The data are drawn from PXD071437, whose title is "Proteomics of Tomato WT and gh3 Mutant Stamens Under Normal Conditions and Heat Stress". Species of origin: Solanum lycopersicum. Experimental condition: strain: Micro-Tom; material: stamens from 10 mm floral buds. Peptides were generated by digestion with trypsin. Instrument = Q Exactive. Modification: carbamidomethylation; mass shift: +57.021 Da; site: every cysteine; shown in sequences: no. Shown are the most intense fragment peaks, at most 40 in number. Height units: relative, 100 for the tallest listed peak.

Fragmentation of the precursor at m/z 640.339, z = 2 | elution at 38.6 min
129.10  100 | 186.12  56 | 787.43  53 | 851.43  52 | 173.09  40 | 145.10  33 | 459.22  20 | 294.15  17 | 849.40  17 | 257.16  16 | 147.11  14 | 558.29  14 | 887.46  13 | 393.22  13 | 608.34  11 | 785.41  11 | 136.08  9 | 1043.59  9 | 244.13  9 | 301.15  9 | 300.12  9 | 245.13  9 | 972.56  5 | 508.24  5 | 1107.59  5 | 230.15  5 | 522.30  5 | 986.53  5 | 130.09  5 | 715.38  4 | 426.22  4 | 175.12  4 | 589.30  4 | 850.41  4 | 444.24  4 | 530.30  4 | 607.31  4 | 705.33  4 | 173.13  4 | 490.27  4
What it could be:
1) TAAGKPFVDVM(ox)K (confidence 99%)
Elemental formula: C57H94N14O17S | Monoisotopic mass: 1278.6642 Da | Matched intensity: 78% | Backbone bonds with an ion: 9 of 11 | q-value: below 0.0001 | Protein: Fructose-bisphosphate aldolase (A0A3Q7ILY0) | Organism: Solanum lycopersicum | Observed mass: 1278.663 Da | Residues whose order the peaks leave open: T1-A2, P6-F7
Annotation: 129.10 (y(1)-H2O) | 130.09 (y(1)-NH3) | 145.10 (a(2)) | 147.11 (y(1)) | 173.09 (b(2)) | 230.15 (y(2)-CH4SO) | 244.13 (b(3)) | 257.16 (AGK internal) | 294.15 (y(2)) | 301.15 (b(4)) | 393.22 (y(3)) | 426.22 (y(7)++) | 444.24 (b(9)++) | 459.22 (PFVD internal) | 490.27 (y(8)++) | 508.24 (y(4)) | 558.29 (PFVDV internal) | 589.30 (y(5)-H2O) | 607.31 (y(5)) | 608.34 (p-CH4SO++) | 705.33 (PFVDVM(ox) internal) | 787.43 (y(7)-CH4SO) | 851.43 (y(7)) | 887.46 (b(9)) | 972.56 (y(9)-CH4SO) | 986.53 (b(10)) | 1043.59 (y(10)-CH4SO) | 1107.59 (y(10))